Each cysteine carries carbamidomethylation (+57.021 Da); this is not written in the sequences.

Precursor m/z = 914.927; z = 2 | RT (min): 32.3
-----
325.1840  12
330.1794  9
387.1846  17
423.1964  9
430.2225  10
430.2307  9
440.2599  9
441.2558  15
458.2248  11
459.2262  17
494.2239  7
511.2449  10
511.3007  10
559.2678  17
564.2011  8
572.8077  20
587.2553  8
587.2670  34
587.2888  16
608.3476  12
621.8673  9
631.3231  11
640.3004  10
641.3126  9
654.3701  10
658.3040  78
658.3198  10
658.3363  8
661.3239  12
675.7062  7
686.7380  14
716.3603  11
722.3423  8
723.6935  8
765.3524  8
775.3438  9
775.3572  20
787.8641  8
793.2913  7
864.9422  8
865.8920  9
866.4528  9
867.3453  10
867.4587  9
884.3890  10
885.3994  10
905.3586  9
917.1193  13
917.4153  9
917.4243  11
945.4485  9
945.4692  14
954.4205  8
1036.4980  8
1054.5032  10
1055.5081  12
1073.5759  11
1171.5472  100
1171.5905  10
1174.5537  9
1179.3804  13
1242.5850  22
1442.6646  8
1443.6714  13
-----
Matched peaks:
mz,ion
440.2599,y4
511.3007,y5 +A
608.3476,y6 +P
775.3438,y7 +S(+79.97)
945.4485,y9 +GL
1171.5472,y11 +PE
1242.5850,y12 +A
1442.6646,y14 +AE
387.1846,b4
458.2248,b5 +A
587.2670,b6 +E
658.3040,b7 +A
884.3890,b9 +PE
1054.5032,b11 +GL
1073.5759,y11-98
572.8077,y12-98^2+
640.3004,b7-18
1036.4980,b11-18
430.2307,a5
559.2678,a6
564.2011,int. PEGLS(+79.97)
885.3994,b9 isotope
1055.5081,b11 isotope
1443.6714,y14 isotope
Possible sequences:
1. DSALAEAPEGLS(+79.97)PAPPAR (prob. 0.99)
Mods: phosphorylation on S12 | Calculated mass: 1827.8404 Da | Bond coverage: 9 of 17 | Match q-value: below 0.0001 | Neutral mass: 1827.839 Da

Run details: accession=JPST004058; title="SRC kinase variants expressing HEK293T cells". Organism of origin: Homo sapiens. Recorded for this sample: strain: HEK293T; material: cell lysate; extract: TiO2 phosphopeptide enrichment. Digest: trypsin.